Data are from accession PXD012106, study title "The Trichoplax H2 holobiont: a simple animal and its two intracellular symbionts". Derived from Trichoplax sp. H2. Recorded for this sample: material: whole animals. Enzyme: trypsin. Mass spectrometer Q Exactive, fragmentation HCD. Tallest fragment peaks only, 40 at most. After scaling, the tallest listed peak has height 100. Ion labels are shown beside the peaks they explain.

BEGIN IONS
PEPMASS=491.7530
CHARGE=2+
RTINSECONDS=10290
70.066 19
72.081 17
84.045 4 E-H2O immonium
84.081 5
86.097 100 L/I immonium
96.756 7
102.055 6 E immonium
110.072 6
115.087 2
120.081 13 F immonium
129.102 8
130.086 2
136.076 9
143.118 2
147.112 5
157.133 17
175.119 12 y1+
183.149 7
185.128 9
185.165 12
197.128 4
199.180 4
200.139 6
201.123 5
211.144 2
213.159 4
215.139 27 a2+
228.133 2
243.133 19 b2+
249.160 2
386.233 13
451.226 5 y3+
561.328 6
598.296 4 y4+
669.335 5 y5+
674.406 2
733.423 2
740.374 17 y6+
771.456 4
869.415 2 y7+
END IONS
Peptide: LEAAFFER [near certain]
Modifications: none
Theoretical neutral mass: 981.4920 Da
Explained intensity: 54%
Cleavages seen: 6 of 7
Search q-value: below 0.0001
From protein: Carboxylic ester hydrolase (TRIADDRAFT_19242, B3RKC5)
Residues: 93-100
Neutral mass: 981.491 Da